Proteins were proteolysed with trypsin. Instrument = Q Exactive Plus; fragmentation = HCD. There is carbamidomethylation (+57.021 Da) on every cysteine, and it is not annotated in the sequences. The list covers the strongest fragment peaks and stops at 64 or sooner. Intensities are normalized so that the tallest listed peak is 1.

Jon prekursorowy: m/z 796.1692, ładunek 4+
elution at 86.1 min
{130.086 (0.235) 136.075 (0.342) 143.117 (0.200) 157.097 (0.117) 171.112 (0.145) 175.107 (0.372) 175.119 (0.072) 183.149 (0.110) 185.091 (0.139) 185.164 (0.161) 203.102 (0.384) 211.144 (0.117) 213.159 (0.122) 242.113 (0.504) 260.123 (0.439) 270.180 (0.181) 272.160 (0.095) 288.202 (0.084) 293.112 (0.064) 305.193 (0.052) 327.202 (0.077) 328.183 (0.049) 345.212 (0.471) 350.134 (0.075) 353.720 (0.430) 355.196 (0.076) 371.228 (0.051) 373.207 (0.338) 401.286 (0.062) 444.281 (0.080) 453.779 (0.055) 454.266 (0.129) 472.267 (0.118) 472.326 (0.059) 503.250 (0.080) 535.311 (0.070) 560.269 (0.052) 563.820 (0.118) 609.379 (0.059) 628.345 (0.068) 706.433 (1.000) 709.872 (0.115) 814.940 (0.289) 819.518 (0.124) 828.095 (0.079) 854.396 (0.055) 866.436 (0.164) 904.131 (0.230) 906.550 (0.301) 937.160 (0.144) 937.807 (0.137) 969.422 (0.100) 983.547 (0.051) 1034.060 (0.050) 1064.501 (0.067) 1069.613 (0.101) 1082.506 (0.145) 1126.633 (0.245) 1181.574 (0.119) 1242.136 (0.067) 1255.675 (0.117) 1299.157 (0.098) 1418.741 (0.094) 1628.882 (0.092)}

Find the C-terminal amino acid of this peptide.
Arginine (R)

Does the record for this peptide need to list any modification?
Modifications to report: none.

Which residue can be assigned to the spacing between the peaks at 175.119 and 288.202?
A residue mass of 113.084, that of leucine or isoleucine (L/I), matches the observed gap of 113.083.

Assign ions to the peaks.
175.119: y1, 288.202: y2, 401.286: y3, 472.326: y4, 609.379: y5, 305.193: y5(2+), 706.433: y6, 353.720: y6(2+), 819.518: y7, 906.550: y8, 453.779: y8(2+), 1069.613: y9, 535.311: y9(2+), 1126.633: y10, 563.820: y10(2+), 1255.675: y11, 628.345: y11(2+), 1418.741: y12, 709.872: y12(2+), 1628.882: y14, 814.940: y14(2+), 1034.060: y18(2+), 828.095: y23(3+), 1299.157: y24(2+), 866.436: y24(3+), 937.160: y26(3+), 203.102: b2, 260.123: b3, 373.207: b4, 345.212: y6-NH3(2+), 185.091: b2-H2O, 242.113: b3-H2O, 355.196: b4-H2O, 454.266: b5-H2O, 175.107: a2, 143.117: internal GI-CO, 157.097: internal GV, 171.112: internal GI, 183.149: internal PI-CO, 185.164: internal IV-CO, 211.144: internal PI, 213.159: internal IV, 270.180: internal GIV, 272.160: internal TGI, 293.112: internal YE, 350.134: internal YEG, 371.228: internal TGIV, 503.250: internal PIYE, 560.269: internal PIYEG, 136.075: immonium Y

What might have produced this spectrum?
TTGIVLDSGDGVTHTVPIYEGYSLPHAILR
Confidence: 0.99